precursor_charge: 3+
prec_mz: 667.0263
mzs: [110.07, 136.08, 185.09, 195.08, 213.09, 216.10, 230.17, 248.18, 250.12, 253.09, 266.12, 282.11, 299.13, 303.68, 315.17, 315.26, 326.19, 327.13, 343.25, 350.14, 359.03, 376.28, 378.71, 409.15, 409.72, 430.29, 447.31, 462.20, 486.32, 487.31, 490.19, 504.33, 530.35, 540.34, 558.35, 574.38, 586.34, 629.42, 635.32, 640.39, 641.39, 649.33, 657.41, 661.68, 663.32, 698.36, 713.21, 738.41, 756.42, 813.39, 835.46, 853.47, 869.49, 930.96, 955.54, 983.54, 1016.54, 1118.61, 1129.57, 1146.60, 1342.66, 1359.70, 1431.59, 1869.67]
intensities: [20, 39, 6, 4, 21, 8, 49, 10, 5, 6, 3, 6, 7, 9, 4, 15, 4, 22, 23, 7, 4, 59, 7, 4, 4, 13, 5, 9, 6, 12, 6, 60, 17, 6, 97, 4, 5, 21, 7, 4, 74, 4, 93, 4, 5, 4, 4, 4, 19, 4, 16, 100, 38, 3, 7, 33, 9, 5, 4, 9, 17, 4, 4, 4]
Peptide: (+229.16)-ISQVPDNYPDHQK(+229.16), 99%
Modifications: a TMT 6/10/11-plex tag on the N-terminus and a TMT 6/10/11-plex tag on K13
Formula: C83[13C]8H141N21[15N]2O27
Theoretical neutral mass: 1998.0576 Da
Bond coverage: 11 of 12
Measured neutral mass: 1998.057 Da
Order not shown by the fragments: P5-D6
Matched peaks: {"110.07": "imm H", "136.08": "imm Y", "185.09": "int PD-CO", "213.09": "int PD", "216.10": "int SQ", "230.17": "intact tag", "253.09": "int DH", "266.12": "int HQ", "315.17": "int SQV", "315.26": "a1+", "327.13": "int PDN", "343.25": "b1+", "350.14": "int PDH", "376.28": "y1+", "378.71": "y4++", "430.29": "b2+", "486.32": "y2-H2O+", "487.31": "y2-NH3+", "490.19": "int PDNY", "504.33": "y2+", "530.35": "a3+", "540.34": "b3-H2O+", "558.35": "b3+", "629.42": "a4+", "640.39": "b4-NH3+", "641.39": "y3+", "657.41": "b4+", "663.32": "y9-NH3++", "738.41": "y4-H2O+", "756.42": "y4+", "835.46": "y5-H2O+", "853.47": "y5+", "869.49": "b6+", "955.54": "a7+", "983.54": "b7+", "1016.54": "y6+", "1118.61": "a8+", "1129.57": "b8-NH3+", "1146.60": "b8+", "1342.66": "y9+"}

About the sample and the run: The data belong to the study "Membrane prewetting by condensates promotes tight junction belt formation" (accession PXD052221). Species sampled: Canis lupus familiaris. Proteolysis: trypsin. Instrument = Orbitrap Fusion Lumos.